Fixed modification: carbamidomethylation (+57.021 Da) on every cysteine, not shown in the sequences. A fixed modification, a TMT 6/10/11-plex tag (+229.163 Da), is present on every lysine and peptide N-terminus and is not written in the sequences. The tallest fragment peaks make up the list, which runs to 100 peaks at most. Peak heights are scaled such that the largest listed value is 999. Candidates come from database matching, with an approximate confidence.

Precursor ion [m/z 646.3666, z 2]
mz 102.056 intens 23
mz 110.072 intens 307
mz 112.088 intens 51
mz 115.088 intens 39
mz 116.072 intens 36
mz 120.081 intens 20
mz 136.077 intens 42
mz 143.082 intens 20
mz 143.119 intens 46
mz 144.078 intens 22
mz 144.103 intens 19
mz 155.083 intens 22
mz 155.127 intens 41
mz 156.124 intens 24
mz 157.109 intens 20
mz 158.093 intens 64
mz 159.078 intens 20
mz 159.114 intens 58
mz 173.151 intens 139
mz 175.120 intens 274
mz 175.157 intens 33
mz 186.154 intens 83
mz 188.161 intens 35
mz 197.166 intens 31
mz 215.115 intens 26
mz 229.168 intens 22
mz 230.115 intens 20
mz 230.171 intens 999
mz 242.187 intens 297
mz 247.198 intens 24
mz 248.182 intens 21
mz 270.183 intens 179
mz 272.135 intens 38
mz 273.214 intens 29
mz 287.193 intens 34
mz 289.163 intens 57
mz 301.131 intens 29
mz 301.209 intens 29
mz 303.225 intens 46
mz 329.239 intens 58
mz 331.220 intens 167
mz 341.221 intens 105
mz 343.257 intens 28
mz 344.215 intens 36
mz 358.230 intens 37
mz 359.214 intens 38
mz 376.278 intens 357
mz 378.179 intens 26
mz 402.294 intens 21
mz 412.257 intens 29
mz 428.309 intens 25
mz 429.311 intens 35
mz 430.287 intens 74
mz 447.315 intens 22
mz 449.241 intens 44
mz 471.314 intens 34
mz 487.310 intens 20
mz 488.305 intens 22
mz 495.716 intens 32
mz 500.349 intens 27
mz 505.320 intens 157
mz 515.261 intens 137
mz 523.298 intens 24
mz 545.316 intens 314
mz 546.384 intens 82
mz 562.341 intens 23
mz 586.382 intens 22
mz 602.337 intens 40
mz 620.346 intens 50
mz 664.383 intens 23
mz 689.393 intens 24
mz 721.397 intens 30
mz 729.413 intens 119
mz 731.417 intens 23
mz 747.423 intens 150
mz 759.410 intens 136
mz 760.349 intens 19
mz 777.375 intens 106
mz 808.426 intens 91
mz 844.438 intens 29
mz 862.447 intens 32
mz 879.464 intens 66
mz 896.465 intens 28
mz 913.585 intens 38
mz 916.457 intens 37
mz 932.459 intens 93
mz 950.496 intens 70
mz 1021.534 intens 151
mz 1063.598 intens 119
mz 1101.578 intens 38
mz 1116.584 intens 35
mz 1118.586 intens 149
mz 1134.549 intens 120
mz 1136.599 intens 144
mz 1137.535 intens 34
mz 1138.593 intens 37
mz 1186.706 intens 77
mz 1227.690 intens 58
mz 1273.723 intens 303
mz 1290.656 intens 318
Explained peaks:
cleaved tag 230.171
a1 303.225
b1 331.220
y1 376.278
a2 402.294
b2 430.287
b3 545.316
b4 602.337
y5-H2O 729.413
y5 747.423
y6-H2O 844.438
y6 862.447
b7 916.457
Possible sequences:
* TVDGP(+15.99)SNK (confidence 45%)
Neutral mass: 1290.719 Da

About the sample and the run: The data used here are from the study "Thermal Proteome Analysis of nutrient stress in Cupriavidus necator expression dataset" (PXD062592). Organism of origin: Cupriavidus necator H16. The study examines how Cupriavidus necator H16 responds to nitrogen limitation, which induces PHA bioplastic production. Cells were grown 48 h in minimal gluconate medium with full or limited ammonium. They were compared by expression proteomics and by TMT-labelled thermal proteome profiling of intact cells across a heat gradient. Conditions of this sample: strain: H16; material: cells. Peptides were generated by digestion with trypsin. Instrument = Q Exactive. Processing: isotope clusters collapsed and converted to charge 1; other peaks left as measured.